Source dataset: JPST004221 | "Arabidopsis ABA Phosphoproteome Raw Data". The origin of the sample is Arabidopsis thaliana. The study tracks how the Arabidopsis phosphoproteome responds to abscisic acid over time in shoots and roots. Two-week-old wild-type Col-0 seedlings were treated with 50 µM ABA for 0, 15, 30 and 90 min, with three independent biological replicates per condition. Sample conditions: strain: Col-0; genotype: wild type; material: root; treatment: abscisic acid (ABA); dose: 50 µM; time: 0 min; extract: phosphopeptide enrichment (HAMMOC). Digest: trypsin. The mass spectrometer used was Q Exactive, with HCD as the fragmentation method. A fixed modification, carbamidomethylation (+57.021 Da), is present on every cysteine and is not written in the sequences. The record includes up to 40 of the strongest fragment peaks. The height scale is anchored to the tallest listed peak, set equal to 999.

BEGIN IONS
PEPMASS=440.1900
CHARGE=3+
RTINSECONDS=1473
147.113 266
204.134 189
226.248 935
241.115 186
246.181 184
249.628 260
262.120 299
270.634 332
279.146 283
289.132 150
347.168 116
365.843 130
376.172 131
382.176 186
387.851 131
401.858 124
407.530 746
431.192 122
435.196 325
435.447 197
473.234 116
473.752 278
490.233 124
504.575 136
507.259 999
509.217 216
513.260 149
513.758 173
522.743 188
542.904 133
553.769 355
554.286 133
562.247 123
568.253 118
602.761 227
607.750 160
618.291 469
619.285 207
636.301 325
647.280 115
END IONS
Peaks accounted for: 147.113 is y_1; 246.181 is y_2; 289.132 is int(CK); 407.530 is precursor-H3PO4+++; 473.752 is y_8-H3PO4++; 490.233 is y_4-NH3; 507.259 is y_4; 522.743 is y_8++; 553.769 is y_9-H3PO4++; 602.761 is y_9++; 618.291 is y_5-H2O; 636.301 is y_5
Peptide: NCKS(ph)LENM(ox)VK
Match confidence: near certain
Mods: phosphorylation on S4 and oxidation on M8
Intensity explained: 43%
Bond coverage: 6 of 9
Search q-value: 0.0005
Precursor neutral mass: 1317.548 Da